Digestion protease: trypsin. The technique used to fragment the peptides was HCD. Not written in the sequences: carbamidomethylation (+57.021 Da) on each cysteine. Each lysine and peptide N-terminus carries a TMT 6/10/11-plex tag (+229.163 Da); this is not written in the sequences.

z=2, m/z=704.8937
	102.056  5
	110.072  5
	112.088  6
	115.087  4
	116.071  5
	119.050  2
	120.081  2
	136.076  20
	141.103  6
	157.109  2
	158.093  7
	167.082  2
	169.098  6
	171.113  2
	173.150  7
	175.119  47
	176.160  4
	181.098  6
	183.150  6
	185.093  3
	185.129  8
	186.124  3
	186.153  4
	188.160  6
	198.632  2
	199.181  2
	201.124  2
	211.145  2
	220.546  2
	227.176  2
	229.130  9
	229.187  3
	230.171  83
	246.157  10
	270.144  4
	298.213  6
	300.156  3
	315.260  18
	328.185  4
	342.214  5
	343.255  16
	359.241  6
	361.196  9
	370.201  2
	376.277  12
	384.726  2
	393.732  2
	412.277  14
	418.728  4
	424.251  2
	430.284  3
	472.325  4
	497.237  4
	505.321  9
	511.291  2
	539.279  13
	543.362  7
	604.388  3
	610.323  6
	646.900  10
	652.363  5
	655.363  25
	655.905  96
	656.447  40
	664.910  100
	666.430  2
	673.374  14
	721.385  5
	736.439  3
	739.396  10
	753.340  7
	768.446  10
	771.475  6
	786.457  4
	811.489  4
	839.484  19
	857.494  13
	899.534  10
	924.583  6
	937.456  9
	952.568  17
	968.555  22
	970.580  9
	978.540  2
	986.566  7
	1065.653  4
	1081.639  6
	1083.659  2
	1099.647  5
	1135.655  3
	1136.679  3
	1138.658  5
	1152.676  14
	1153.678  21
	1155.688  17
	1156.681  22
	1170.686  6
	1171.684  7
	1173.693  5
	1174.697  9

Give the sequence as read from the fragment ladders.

For the precursor at m/z 704.8937 in charge state 2+, the neutral mass is 1407.773 Da.

y fragments, read from the C-terminus, starting with one water and one proton (19.018):
y1 175.119: +156.101 = R
y2 246.157: +71.038 = A
y3 359.241: +113.084 = L/I
y4 472.325: +113.084 = L/I
y5 543.362: +71.037 = A
y6 656.447: +113.085 = L/I
y7 771.475: +115.028 = D
y8 899.534: +128.059 = Q
Intact peptide (MH+) less the final y ion: 509.25 = an unresolved gap

b-ion ladder, read starting at the N-terminus, from a single proton (1.007):
b1 343.255: +342.248 = L/I with the terminal +229.16
b? 753.340: +410.085 = an unresolved gap
b? 937.456: +184.116 = a gap that fits A + L/I (order open)

b 343.255 plus y 899.534 differs from the neutral mass plus two protons by 167.00 = S(+79.97)

IS[+79.9663]QDLALIAR is the matched peptide, and its calculated mass is 1407.769 Da. Note that the steps do not separate L from I.

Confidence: 99%
Peak assignments: 175.119: y1+; 246.157: y2+; 359.241: y3+; 472.325: y4+; 543.362: y5+; 656.447: y6+; 771.475: y7+; 899.534: y8+; 343.255: b1+; 753.340: b4+; 937.456: b6+; 157.109: y1-H2O+; 158.093: y1-NH3+; 229.130: y2-NH3+; 342.214: y3-NH3+; 968.555: y9-H3PO4+; 412.277: b2-H3PO4+; 655.363: b4-H3PO4+; 768.446: b5-H3PO4+; 839.484: b6-H3PO4+; 952.568: b7-H3PO4+; 1065.653: b8-H3PO4+; 315.260: a1+; 610.323: a3+; 655.905: precursor-H3PO4++; 185.129: int LA; 199.181: int LI-CO; 227.176: int LI; 298.213: int LAL; 300.156: int DLA; 112.088: immonium R-NH3; 230.171: cleaved tag